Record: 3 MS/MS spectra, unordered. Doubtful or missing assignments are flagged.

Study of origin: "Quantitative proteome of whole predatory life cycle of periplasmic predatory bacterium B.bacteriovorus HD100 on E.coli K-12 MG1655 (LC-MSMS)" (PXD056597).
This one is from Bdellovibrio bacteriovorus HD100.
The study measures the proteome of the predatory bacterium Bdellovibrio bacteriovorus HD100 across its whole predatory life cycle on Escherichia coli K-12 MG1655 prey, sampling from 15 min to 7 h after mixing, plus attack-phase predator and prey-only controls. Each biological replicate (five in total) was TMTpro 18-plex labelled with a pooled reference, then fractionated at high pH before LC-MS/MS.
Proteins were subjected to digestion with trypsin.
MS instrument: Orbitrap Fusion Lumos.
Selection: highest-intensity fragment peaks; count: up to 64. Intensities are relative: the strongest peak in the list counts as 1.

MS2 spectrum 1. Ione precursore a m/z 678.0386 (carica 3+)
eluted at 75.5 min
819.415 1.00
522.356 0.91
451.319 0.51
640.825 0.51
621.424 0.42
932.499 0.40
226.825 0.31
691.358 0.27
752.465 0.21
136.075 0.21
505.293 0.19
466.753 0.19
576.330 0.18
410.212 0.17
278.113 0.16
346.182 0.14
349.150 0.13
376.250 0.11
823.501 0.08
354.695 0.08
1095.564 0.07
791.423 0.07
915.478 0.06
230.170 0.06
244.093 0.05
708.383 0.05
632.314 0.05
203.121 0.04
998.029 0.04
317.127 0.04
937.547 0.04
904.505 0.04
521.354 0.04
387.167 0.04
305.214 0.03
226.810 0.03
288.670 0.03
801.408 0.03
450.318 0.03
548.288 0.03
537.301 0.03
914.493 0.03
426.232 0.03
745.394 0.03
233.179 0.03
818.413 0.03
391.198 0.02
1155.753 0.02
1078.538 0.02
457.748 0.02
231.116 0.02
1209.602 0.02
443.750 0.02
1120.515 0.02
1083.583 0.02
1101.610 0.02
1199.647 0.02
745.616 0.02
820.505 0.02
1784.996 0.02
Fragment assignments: y1 +K(tmtpro) at 451.319; y2 +A at 522.356; y3 +V at 621.424; y4 +M at 752.465; y5 +A at 823.501; y6 +N at 937.547; b1 +(tmtpro)-A at 376.250; b2 +E at 505.293; b3 +A at 576.330; b4 +D at 691.358; b5 +Q at 819.415; b6 +I at 932.499; b7 +Y at 1095.564; b8 +N at 1209.602; y7-NH3 at 1083.583; b5-H2O at 801.408; b6-H2O at 914.493; b6-NH3 at 915.478; b7-NH3 at 1078.538; a5 at 791.423; a6 at 904.505; int(MV-CO) at 203.121; int(MV) at 231.116; int(DQ) at 244.093; int(YN) at 278.113; int(NAM) at 317.127; int(YNA) at 349.150; int(IYN) at 391.198; immonium Y at 136.075; cleaved tag at 305.214
Sequence: (tmtpro)-AEADQIYNAMVAK(tmtpro) 99%
Molecular formula: C77[13C]14H148N18[15N]4O27S; Backbone bonds with an ion: 12 of 12; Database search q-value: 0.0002; Observed mass: 2031.094 Da

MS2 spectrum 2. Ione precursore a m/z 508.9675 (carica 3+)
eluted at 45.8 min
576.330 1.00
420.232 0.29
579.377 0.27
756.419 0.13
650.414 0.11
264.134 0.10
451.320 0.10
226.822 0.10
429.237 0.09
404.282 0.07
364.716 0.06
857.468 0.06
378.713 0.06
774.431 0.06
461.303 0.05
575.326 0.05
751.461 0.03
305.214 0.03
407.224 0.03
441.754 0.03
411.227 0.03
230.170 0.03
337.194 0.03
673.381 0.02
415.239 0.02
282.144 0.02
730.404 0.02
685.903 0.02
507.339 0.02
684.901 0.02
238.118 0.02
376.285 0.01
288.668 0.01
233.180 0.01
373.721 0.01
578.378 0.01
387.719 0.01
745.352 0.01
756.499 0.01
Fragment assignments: y1 +K(tmtpro) at 451.320; y3 +AG at 579.377; y4 +A at 650.414; y5 +T at 751.461; b1 +(tmtpro)-V at 404.282; b2 +G at 461.303; b3 +D at 576.330; b4 +P at 673.381; b5 +T at 774.431; b5-H2O at 756.419; b6-H2O at 857.468; a1 at 376.285; cleaved tag at 305.214
Sequence: (tmtpro)-VGDPTTAAGK(tmtpro) 99%
Molecular formula: C54[13C]14H115N13[15N]4O21; Backbone bonds with an ion: 8 of 9; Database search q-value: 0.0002; Observed mass: 1523.881 Da

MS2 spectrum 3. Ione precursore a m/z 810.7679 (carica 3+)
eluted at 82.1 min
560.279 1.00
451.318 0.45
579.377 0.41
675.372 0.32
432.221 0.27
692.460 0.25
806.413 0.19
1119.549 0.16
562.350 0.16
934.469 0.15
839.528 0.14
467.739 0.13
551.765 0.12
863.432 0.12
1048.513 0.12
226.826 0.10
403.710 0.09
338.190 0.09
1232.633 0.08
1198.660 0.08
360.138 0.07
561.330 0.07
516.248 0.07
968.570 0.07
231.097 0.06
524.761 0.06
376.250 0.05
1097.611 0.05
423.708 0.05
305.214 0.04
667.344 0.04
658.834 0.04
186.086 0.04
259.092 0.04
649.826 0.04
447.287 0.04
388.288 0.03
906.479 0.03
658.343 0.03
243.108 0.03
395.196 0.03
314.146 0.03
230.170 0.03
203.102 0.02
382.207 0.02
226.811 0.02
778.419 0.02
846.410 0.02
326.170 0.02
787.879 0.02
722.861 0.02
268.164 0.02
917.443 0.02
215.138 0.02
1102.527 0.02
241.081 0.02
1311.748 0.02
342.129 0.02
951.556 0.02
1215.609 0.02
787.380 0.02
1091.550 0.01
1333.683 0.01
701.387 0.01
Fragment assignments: y1 +K(tmtpro) at 451.318; y2 +Q at 579.377; y3 +L at 692.460; y4 +F at 839.528; y5 +E at 968.570; y6 +E at 1097.611; y7 +T at 1198.660; y8 +L at 1311.748; b1 +(tmtpro)-A at 376.250; b2 +A at 447.287; b3 +N at 561.330; b4 +N at 675.372; b5 +M at 806.413; b6 +G at 863.432; b7 +A at 934.469; b8 +N at 1048.513; b9 +A at 1119.549; b10 +L at 1232.633; b11 +T at 1333.683; y2-NH3 at 562.350; b4-NH3 at 658.343; b6-NH3 at 846.410; b7-NH3 at 917.443; b9-NH3 at 1102.527; b10-NH3 at 1215.609; a5 at 778.419; a7 at 906.479; a9 at 1091.550; int(AN) at 186.086; int(TE-CO) at 203.102; int(LT) at 215.138; int(TE) at 231.097; int(EE-H2O) at 241.081; int(GAN) at 243.108; int(EE) at 259.092; int(GANA) at 314.146; int(TEE-H2O) at 342.129; int(TEE) at 360.138; cleaved tag at 305.214
Sequence: (tmtpro)-AANNMGANALTEEFLQK(tmtpro) 50%; else (tmtpro)-AANNMGANAITEEFLQK(tmtpro) 50%
These differ only by I and L, which have the same mass.
Observed mass: 2429.282 Da